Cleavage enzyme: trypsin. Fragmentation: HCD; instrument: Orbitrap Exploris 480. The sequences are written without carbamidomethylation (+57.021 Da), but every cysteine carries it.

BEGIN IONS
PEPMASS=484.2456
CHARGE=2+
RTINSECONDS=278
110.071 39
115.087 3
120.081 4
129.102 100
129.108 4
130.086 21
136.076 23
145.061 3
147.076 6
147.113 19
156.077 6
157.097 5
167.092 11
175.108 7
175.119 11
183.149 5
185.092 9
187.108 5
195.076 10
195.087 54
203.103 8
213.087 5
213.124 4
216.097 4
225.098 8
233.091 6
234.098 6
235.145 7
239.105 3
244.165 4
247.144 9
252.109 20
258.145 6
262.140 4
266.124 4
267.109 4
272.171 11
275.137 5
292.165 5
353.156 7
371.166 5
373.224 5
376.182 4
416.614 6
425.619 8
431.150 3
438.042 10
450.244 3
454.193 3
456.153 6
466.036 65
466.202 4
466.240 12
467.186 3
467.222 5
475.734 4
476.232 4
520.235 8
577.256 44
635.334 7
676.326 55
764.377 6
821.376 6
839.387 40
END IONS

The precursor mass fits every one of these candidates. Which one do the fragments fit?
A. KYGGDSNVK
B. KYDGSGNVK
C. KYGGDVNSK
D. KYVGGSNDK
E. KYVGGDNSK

D fits best. b and y ions matched: 5 for A, 5 for B, 5 for C, 9 for D and 7 for E.

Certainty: 99%
Peak assignments:
147.11	y(1)+
262.14	y(2)+
376.18	y(3)+
520.24	y(5)+
577.26	y(6)+
676.33	y(7)+
839.39	y(8)+
292.17	b(2)+
821.38	b(8)+
129.10	y(1)-H2O+
130.09	y(1)-NH3+
252.11	y(5)-NH3++
275.14	b(2)-NH3+
373.22	b(3)-H2O+
475.73	precursor-NH3++
136.08	immonium Y
476.23	precursor-NH3++ iso1